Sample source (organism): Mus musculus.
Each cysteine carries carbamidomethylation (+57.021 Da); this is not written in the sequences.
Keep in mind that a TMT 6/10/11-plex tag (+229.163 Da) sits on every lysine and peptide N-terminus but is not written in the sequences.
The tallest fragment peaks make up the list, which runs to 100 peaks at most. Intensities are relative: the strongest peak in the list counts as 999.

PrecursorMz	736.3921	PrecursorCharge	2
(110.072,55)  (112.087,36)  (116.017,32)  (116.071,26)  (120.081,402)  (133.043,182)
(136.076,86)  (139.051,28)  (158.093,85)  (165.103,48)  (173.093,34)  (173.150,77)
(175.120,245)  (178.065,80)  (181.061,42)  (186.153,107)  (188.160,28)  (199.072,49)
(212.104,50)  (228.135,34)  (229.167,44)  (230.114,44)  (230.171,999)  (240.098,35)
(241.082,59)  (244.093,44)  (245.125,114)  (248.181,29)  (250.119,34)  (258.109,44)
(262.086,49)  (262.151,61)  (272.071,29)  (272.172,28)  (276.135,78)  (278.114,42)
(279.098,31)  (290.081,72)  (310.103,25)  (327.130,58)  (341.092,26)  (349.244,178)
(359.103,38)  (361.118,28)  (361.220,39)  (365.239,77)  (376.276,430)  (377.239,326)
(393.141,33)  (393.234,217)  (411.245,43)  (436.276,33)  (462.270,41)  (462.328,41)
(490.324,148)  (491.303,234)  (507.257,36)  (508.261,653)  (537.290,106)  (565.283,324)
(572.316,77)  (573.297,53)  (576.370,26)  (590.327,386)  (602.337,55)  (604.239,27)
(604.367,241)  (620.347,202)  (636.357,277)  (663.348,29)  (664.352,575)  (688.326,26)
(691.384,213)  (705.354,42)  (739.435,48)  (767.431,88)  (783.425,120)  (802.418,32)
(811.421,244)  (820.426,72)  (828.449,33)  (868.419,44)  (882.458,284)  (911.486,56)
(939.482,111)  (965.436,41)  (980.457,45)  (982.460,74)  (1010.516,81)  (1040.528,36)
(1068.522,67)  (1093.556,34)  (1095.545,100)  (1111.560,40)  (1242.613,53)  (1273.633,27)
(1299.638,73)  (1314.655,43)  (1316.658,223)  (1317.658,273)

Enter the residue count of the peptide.
The peptide is 10 residues long.

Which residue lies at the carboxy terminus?
That is arginine (R).

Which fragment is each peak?
y_1 +R at 175.120; y_2 +S at 262.151; y_3 +V at 361.220; y_4 +T at 462.270; y_5 +Q at 590.327; y_6 +N[Deamidated] at 705.354; y_7 +Y at 868.419; y_8 +N at 982.460; y_9 +I at 1095.545; b_1 +F at 377.239; b_2 +I at 490.324; b_3 +N at 604.367; b_4 +Y at 767.431; b_5 +N[Deamidated] at 882.458; b_6 +Q at 1010.516; b_7 +T at 1111.560; y_1-17 at 158.093; y_2-17 at 245.125; y_5-18 at 572.316; y_5-17 at 573.297; y_6-17 at 688.326; y_8-17 at 965.436; b_7-18 at 1093.556; a_1 at 349.244; a_2 at 462.328; a_3 at 576.370; a_4 at 739.435; int NYN[Deamidated] at 393.141; immonium R-17 at 112.087; immonium F at 120.081; immonium Y at 136.076; whole tag at 230.171

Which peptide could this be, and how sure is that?
FINYN[Deamidated]QTVSR, almost certain, 99%

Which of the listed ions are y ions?
y1, y2, y3, y4, y5, y6, y7, y8 and y9.

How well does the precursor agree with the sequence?
The error is +1.8 ppm relative to the theoretical m/z of 736.3908.

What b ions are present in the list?
b1, b2, b3, b4, b5, b6 and b7.